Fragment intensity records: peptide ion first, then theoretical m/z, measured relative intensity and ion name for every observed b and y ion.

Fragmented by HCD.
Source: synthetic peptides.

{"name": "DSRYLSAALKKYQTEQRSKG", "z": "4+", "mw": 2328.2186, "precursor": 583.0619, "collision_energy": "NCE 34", "peak_list": [[203.07, 9, "b2+"], [204.13, 21, "y2+"], [261.62, 5, "b4++"], [288.17, 14, "y5++"], [291.17, 7, "y3+"], [318.16, 9, "b5++"], [359.17, 86, "b3+"], [361.68, 16, "b6++"], [403.21, 14, "y7++"], [447.27, 21, "y4+"], [451.58, 5, "y11+++"], [512.95, 7, "y13+++"], [522.23, 79, "b4+"], [536.63, 5, "y14+++"], [548.77, 14, "y9++"], [575.33, 100, "y5+"], [612.82, 70, "y10++"], [635.31, 65, "b5+"], [676.87, 72, "y11++"], [722.35, 63, "b6+"], [733.41, 26, "y12++"], [768.93, 28, "y13++"], [793.38, 95, "b7+"], [804.45, 12, "y14++"], [805.42, 79, "y7+"], [847.96, 12, "y15++"], [864.42, 86, "b8+"], [933.47, 40, "y8+"], [977.51, 19, "b9+"], [1096.54, 63, "y9+"]]}

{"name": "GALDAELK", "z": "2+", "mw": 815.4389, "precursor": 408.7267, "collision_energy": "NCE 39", "peak_list": [[129.07, 38, "b2+"], [147.11, 68, "y1+"], [242.15, 2, "b3+"], [260.20, 100, "y2+"], [389.24, 10, "y3+"], [460.28, 39, "y4+"], [575.30, 59, "y5+"], [688.39, 13, "y6+"]]}

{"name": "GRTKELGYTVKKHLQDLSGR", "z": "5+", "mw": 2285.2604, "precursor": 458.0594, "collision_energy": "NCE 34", "peak_list": [[158.09, 11, "b3++"], [160.09, 2, "y3++"], [175.12, 23, "y1+"], [214.13, 14, "b2+"], [216.63, 2, "y4++"], [222.14, 2, "b4++"], [232.14, 21, "y2+"], [286.66, 21, "b5++"], [315.18, 9, "b3+"], [319.17, 100, "y3+"], [343.20, 11, "b6++"], [371.71, 5, "b7++"], [432.26, 35, "y4+"], [443.27, 23, "b4+"], [461.27, 4, "y12+++"], [463.25, 14, "y8++"], [500.29, 4, "b13+++"], [503.77, 4, "b9++"], [515.62, 3, "y13+++"], [527.29, 8, "y9++"], [534.63, 9, "y14+++"], [537.98, 4, "b14+++"], [547.28, 31, "y5+"], [553.30, 2, "b10++"], [572.32, 14, "b5+"], [591.34, 10, "y10++"], [619.01, 7, "b16+++"], [640.88, 3, "y11++"], [675.34, 11, "y6+"], [691.40, 6, "y12++"], [742.42, 4, "b7+"], [788.43, 8, "y7+"], [801.44, 3, "y14++"], [905.48, 2, "b8+"], [925.48, 7, "y8+"], [1053.58, 3, "y9+"]]}

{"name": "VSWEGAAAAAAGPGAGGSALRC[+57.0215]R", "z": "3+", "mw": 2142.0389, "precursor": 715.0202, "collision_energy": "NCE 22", "peak_list": [[187.11, 7, "b2+"], [373.19, 5, "b3+"], [474.25, 5, "y9++"], [502.23, 17, "b4+"], [551.28, 5, "y11++"], [579.79, 32, "y12++"], [615.31, 20, "y13++"], [630.29, 10, "b6+"], [650.83, 27, "y14++"], [686.35, 46, "y15++"], [701.33, 10, "b7+"], [721.87, 56, "y16++"], [757.39, 56, "y17++"], [772.36, 7, "b8+"], [792.90, 20, "y18++"], [821.42, 100, "y19++"], [843.40, 7, "b9+"], [885.94, 41, "y20++"], [914.44, 5, "b10+"], [978.98, 17, "y21++"], [985.47, 5, "b11+"], [1022.49, 10, "y22++"]]}

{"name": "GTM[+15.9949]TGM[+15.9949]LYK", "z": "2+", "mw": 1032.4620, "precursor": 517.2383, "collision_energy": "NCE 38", "peak_list": [[147.11, 81, "y1+"], [159.08, 47, "b2+"], [306.11, 39, "b3+"], [310.18, 100, "y2+"], [314.16, 1, "y5++"], [364.69, 3, "y6++"], [407.16, 2, "b4+"], [423.26, 37, "y3+"], [570.30, 14, "y4+"], [627.32, 63, "y5+"], [728.36, 54, "y6+"], [875.40, 11, "y7+"]]}

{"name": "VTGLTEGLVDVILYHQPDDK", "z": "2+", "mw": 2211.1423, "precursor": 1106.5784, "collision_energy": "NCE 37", "peak_list": [[147.11, 12, "y1+"], [201.12, 23, "b2+"], [258.14, 42, "b3+"], [262.14, 49, "y2+"], [371.23, 19, "b4+"], [377.17, 16, "y3+"], [472.28, 13, "b5+"], [474.22, 100, "y4+"], [602.28, 12, "y5+"], [658.34, 14, "b7+"], [739.34, 43, "y6+"], [771.42, 13, "b8+"], [902.40, 26, "y7+"], [1015.48, 30, "y8+"], [1128.57, 14, "y9+"], [1227.64, 15, "y10+"], [1342.66, 24, "y11+"], [1441.73, 17, "y12+"], [1611.84, 14, "y14+"]]}

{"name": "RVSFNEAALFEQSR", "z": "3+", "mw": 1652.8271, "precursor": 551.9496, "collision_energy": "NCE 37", "peak_list": [[175.12, 12, "y1+"], [256.18, 4, "b2+"], [262.15, 8, "y2+"], [302.66, 4, "b5++"], [333.66, 3, "y5++"], [343.21, 10, "b3+"], [367.19, 14, "b6++"], [390.21, 29, "y3+"], [402.70, 4, "b7++"], [490.28, 18, "b4+"], [519.25, 48, "y4+"], [604.32, 39, "b5+"], [666.32, 100, "y5+"], [733.36, 76, "b6+"], [779.40, 40, "y6+"], [804.40, 30, "b7+"], [850.44, 37, "y7+"], [875.44, 47, "b8+"], [921.48, 7, "y8+"], [988.52, 8, "b9+"]]}

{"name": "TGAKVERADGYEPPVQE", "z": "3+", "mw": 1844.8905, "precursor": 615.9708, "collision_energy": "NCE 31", "peak_list": [[148.06, 33, "y1+"], [159.08, 3, "b2+"], [230.11, 1, "b3+"], [276.12, 19, "y2+"], [457.28, 1, "b5+"], [464.75, 3, "b9++"], [472.24, 1, "y4+"], [493.26, 2, "b10++"], [569.29, 7, "y5+"], [574.79, 14, "b11++"], [586.32, 2, "b6+"], [630.80, 4, "y11++"], [639.31, 100, "b12++"], [687.84, 69, "b13++"], [695.32, 2, "y12++"], [736.36, 19, "b14++"], [785.90, 20, "b15++"], [849.93, 5, "b16++"], [928.48, 2, "b9+"], [985.51, 2, "b10+"], [1148.57, 2, "b11+"], [1277.61, 15, "b12+"]]}

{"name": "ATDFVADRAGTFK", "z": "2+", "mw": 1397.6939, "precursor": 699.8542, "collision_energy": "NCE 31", "peak_list": [[147.11, 52, "y1+"], [173.09, 15, "b2+"], [288.12, 49, "b3+"], [294.18, 21, "y2+"], [433.23, 5, "y8++"], [435.19, 35, "b4+"], [452.25, 6, "y4+"], [482.76, 10, "y9++"], [523.29, 9, "y5+"], [534.26, 12, "b5+"], [556.30, 57, "y10++"], [613.81, 40, "y11++"], [664.34, 30, "y12++"], [679.39, 22, "y6+"], [794.42, 22, "y7+"], [865.45, 100, "y8+"], [947.46, 8, "b9+"], [964.52, 51, "y9+"], [1004.48, 6, "b10+"], [1105.53, 16, "b11+"], [1111.59, 17, "y10+"], [1226.62, 26, "y11+"], [1252.60, 16, "b12+"]]}